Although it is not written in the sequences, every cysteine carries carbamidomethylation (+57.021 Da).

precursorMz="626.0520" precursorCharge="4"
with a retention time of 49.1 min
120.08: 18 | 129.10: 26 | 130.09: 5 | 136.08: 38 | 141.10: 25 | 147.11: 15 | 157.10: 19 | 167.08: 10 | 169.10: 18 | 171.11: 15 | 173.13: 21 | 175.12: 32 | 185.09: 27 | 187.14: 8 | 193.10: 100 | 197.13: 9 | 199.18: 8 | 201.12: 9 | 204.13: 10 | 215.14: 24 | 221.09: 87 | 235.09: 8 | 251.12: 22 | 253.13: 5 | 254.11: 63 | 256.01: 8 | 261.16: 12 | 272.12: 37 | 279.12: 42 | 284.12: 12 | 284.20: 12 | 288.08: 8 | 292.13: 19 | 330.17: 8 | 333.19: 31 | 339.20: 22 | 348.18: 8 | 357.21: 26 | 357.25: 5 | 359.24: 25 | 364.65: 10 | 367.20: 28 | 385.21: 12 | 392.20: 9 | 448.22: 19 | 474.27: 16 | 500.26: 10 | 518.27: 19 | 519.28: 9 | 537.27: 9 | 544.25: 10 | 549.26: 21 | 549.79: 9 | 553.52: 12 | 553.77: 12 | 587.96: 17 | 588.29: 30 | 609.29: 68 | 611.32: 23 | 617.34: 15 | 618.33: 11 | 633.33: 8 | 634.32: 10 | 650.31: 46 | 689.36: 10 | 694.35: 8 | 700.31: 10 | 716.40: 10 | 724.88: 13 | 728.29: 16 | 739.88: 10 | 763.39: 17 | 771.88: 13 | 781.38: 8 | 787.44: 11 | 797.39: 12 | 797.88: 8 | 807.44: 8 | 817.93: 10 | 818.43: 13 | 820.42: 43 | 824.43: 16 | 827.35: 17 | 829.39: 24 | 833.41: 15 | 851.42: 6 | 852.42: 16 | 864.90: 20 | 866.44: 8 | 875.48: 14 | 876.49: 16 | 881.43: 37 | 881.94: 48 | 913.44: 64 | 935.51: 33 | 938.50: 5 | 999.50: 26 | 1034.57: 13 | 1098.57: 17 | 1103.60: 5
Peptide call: GYAPSSIPADGSYHVGALM[Oxidation]HDALR
Chance of being right: 99%
Calculated monoisotopic mass: 2500.1805 Da
Explained intensity: 46%
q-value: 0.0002
Order not shown by the fragments: G1-Y2, P4-I7, G11-Y13, G16-M19, A22-L23
Assignments: Imm-Y = 136.08; y1 = 175.12; a2 = 193.10; b2 = 221.09; internal PSS-H2O = 254.11; internal PSS = 272.12; internal PAD = 284.12; b3 = 292.13; y3 = 359.24; internal PSSI = 385.21; y4 = 474.27; y9++ = 500.26; y10++ = 549.79; y17+++ = 609.29; y5 = 611.32; y11++ = 618.33; y6-CH4SO = 694.35; y14-CH4SO++ = 739.88; y14++ = 771.88; y15-CH4SO++ = 797.39; y15-CH4SO++ iso1 = 797.88; y7-CH4SO = 807.44; y15++ = 829.39; y16++ = 864.90; y17-CH4SO++ = 881.43; y17-CH4SO++ iso1 = 881.94; y17++ = 913.44; y9-CH4SO = 935.51; y9 = 999.50; y10-CH4SO = 1034.57; y10 = 1098.57

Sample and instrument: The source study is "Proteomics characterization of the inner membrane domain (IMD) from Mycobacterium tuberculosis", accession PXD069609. The specimen is from Mycobacterium tuberculosis TBR27. Experimental condition: material: inner membrane domain fraction; medium: Middlebrook 7H9 with OADC. The protease here was trypsin. Instrument used: Q Exactive.